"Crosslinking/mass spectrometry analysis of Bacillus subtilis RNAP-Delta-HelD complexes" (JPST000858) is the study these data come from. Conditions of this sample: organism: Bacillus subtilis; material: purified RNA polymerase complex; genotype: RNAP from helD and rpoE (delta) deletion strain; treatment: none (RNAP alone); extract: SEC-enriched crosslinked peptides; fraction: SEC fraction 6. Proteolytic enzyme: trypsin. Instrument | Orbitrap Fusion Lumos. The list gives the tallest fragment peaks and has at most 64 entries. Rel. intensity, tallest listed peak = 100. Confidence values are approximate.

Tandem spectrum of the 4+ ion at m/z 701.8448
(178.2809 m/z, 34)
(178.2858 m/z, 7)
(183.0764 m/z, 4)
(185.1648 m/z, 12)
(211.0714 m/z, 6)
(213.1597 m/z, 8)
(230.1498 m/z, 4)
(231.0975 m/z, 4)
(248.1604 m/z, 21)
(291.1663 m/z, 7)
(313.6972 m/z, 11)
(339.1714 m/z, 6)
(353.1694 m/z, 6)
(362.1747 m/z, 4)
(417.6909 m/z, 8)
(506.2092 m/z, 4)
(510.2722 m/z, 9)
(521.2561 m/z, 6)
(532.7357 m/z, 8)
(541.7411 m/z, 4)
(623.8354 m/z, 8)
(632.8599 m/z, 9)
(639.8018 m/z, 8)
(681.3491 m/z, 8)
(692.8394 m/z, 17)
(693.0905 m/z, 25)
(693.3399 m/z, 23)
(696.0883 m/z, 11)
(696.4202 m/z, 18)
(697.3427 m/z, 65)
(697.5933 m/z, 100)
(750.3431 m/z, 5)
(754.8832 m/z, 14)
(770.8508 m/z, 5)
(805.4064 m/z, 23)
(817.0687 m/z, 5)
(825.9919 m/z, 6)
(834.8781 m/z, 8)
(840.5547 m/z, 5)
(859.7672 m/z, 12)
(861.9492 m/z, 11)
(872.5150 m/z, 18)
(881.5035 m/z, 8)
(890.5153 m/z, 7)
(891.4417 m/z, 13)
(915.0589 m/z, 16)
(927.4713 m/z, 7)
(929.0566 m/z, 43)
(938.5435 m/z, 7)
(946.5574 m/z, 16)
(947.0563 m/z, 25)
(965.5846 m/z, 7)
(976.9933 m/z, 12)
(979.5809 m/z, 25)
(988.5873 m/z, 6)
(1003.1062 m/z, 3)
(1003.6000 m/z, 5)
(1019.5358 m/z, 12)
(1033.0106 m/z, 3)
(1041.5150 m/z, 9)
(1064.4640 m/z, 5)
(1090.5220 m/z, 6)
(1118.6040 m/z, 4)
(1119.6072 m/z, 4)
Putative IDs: {"(ac)-ADKQTHETELTFDQVKEQLTESGK": "low", "ADK(ac)QTHETELTFDQVKEQLTESGK": "low"}
The site of the modification is ambiguous.
Fragment annotation, taking the likeliest candidate:
(178.2809 m/z, 34) none
(178.2858 m/z, 7) none
(183.0764 m/z, 4) none
(185.1648 m/z, 12) none
(211.0714 m/z, 6) b2-H2O
(213.1597 m/z, 8) none
(230.1498 m/z, 4) none
(231.0975 m/z, 4) ET internal
(248.1604 m/z, 21) none
(291.1663 m/z, 7) y3
(313.6972 m/z, 11) none
(339.1714 m/z, 6) none
(353.1694 m/z, 6) b6-H2O++
(362.1747 m/z, 4) b6++
(417.6909 m/z, 8) b7-H2O++
(506.2092 m/z, 4) none
(510.2722 m/z, 9) y9++
(521.2561 m/z, 6) y5
(532.7357 m/z, 8) b9-H2O++
(541.7411 m/z, 4) b9++
(623.8354 m/z, 8) y11++
(632.8599 m/z, 9) none
(639.8018 m/z, 8) b11-H2O++
(681.3491 m/z, 8) y12++
(692.8394 m/z, 17) none
(693.0905 m/z, 25) none
(693.3399 m/z, 23) none
(696.0883 m/z, 11) none
(696.4202 m/z, 18) none
(697.3427 m/z, 65) prec-H2O++++
(697.5933 m/z, 100) prec-NH3++++
(750.3431 m/z, 5) none
(754.8832 m/z, 14) y13++
(770.8508 m/z, 5) b13-H2O++
(805.4064 m/z, 23) y14++
(817.0687 m/z, 5) none
(825.9919 m/z, 6) none
(834.8781 m/z, 8) b14-H2O++
(840.5547 m/z, 5) none
(859.7672 m/z, 12) none
(861.9492 m/z, 11) y15++
(872.5150 m/z, 18) none
(881.5035 m/z, 8) none
(890.5153 m/z, 7) none
(891.4417 m/z, 13) y8
(915.0589 m/z, 16) none
(927.4713 m/z, 7) none
(929.0566 m/z, 43) none
(938.5435 m/z, 7) none
(946.5574 m/z, 16) none
(947.0563 m/z, 25) none
(965.5846 m/z, 7) none
(976.9933 m/z, 12) y17++
(979.5809 m/z, 25) none
(988.5873 m/z, 6) none
(1003.1062 m/z, 3) none
(1003.6000 m/z, 5) none
(1019.5358 m/z, 12) y9
(1033.0106 m/z, 3) y18-NH3++
(1041.5150 m/z, 9) y18++
(1064.4640 m/z, 5) b9-H2O
(1090.5220 m/z, 6) none
(1118.6040 m/z, 4) y10
(1119.6072 m/z, 4) y10 isotope